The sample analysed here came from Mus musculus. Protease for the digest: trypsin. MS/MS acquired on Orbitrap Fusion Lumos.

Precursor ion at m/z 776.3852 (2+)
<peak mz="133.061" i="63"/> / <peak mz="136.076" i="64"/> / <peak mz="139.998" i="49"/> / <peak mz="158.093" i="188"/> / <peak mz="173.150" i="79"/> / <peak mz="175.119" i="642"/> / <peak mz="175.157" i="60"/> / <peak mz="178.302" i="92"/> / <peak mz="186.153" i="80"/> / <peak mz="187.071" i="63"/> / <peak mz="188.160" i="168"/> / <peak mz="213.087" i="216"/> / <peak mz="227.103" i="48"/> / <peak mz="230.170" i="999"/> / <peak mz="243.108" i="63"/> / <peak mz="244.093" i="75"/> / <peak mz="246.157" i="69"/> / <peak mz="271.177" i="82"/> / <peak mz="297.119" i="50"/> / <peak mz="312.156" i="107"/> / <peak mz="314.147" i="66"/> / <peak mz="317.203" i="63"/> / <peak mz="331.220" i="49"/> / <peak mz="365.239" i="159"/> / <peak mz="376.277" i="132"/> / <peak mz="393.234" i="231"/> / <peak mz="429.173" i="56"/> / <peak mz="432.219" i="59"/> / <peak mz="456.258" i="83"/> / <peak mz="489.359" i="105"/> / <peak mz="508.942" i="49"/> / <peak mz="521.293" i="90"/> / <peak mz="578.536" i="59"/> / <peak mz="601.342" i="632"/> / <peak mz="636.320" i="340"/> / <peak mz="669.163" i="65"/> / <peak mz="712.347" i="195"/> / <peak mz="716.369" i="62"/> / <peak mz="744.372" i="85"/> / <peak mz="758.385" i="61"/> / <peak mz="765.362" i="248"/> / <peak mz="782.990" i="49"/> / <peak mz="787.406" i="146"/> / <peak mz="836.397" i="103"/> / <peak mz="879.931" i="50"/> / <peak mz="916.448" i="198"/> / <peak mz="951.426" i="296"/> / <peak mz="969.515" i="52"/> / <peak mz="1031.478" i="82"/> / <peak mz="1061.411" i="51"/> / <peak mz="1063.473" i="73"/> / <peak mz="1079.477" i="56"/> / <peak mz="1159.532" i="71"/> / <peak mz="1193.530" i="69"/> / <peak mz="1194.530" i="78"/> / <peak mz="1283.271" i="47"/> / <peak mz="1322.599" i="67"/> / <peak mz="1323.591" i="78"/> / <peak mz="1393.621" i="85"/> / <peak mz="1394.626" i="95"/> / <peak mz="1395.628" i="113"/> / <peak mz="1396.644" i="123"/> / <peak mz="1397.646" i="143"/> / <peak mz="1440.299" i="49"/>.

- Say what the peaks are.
  * 175.119 = y1+
* 601.342 = y5+
* 716.369 = y6+
* 787.406 = y7+
* 916.448 = y8+
* 1031.478 = y9+
* 1159.532 = y10+
* 393.234 = b1+
* 521.293 = b2+
* 636.320 = b3+
* 765.362 = b4+
* 836.397 = b5+
* 951.426 = b6+
* 1079.477 = b7+
* 1193.530 = b8+
* 158.093 = y1-NH3+
* 271.177 = y2-NH3+
* 456.258 = y4-NH3+
* 365.239 = a1+
* 187.071 = int. AD
* 243.108 = int. QN
* 244.093 = int. QD
* 314.147 = int. QNA
* 429.173 = int. ADQN
* 136.076 = imm(Y)
* 230.170 = whole tag
* 1194.530 = b8+ isotope

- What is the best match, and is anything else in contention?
  (+229.16)-YQDEADQNALR
Match probability: 0.99

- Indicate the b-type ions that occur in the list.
  b1, b2, b3, b4, b5, b6, b7 and b8.

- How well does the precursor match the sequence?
  The mass error is +2.0 ppm, as the calculated m/z is 776.3837.

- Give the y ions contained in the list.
  y1, y5, y6, y7, y8, y9 and y10.